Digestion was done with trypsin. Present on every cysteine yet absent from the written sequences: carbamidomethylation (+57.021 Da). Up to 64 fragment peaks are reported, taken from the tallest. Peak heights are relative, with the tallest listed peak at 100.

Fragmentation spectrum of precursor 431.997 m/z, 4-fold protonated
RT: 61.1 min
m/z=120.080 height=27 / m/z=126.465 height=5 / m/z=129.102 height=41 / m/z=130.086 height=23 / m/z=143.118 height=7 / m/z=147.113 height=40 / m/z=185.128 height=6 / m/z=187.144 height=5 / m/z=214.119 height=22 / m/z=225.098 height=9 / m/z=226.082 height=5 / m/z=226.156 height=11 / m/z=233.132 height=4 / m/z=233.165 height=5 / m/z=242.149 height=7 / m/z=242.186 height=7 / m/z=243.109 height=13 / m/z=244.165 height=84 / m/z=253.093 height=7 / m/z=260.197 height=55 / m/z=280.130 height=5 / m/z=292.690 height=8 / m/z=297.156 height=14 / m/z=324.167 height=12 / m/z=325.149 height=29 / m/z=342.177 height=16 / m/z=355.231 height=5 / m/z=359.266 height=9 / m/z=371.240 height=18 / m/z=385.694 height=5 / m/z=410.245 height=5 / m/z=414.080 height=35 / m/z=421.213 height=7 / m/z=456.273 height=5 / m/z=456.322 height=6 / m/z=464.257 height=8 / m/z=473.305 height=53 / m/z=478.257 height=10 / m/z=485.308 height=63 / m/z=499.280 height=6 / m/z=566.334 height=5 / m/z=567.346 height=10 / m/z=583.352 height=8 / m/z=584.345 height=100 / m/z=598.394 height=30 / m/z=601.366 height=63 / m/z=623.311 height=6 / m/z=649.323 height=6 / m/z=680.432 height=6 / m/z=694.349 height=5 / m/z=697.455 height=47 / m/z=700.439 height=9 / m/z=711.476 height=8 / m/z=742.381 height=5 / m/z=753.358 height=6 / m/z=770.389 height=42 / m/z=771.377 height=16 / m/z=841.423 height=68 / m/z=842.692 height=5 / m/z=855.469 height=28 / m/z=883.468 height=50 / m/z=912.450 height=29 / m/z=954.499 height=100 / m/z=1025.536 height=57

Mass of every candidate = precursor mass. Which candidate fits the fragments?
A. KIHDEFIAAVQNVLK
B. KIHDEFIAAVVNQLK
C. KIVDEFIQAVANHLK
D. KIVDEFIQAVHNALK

Candidate A: KIHDEFIAAVQNVLK.

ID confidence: confident, 99%
Fragment ions:
* 120.080 = Imm-F
* 129.102 = y1-H2O
* 130.086 = y1-NH3
* 147.113 = y1
* 185.128 = internal IA
* 214.119 = internal NV
* 225.098 = internal HD-CO
* 242.149 = internal AAV
* 242.186 = b2
* 243.109 = internal QN
* 253.093 = internal HD
* 260.197 = y2
* 342.177 = internal VQN
* 355.231 = internal IAAV
* 359.266 = y3
* 385.694 = b6²⁺
* 456.273 = y4-NH3
* 473.305 = y4
* 584.345 = y5-NH3
* 601.366 = y5
* 623.311 = b5
* 700.439 = y6
* 753.358 = b6-NH3
* 770.389 = b6
* 855.469 = a7
* 883.468 = b7
* 954.499 = b8
* 1025.536 = b9